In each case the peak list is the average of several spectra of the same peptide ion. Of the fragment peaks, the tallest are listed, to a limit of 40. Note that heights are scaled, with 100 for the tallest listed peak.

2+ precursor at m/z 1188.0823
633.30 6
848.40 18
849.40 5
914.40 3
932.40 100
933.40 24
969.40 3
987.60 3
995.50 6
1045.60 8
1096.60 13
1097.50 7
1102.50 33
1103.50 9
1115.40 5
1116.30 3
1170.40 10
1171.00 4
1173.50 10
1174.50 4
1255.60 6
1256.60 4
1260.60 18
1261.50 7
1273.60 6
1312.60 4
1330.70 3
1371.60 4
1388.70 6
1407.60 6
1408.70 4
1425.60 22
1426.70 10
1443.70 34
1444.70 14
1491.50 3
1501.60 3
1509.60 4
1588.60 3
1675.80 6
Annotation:
633.30,y5
932.40,y8 +PSD
1045.60,y9 +L
1102.50,y10 +G
1173.50,y11 +A
1260.60,y12 +S
1388.70,y13 +Q
1501.60,y14 +L
1675.80,y16 +SS
987.60,b9
1115.40,b10 +Q
1273.60,b12 +SA
1330.70,b13 +G
1443.70,b14 +L
914.40,y8-H2O
1371.60,y13-NH3
969.40,b9-H2O
1255.60,b12-H2O
1312.60,b13-H2O
1425.60,b14-H2O
933.40,y8+i
1103.50,y10+i
1116.30,b10+i
1174.50,y11+i
1261.50,y12+i
1444.70,b14+i
Assignment: TLDELQSSLQSAGLPSDSIEER (prob. 90%)
Formula: C98H163N27O41
Calculated mass: 2374.1500 Da
Explained intensity: 78%
Residues the ladder does not order: T1-Q6, P15-D17, S18-R22

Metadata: organism=Schizosaccharomyces pombe. The spectra were recorded with CID fragmentation. Low-resolution MS/MS; allow 0.5 m/z on fragment masses.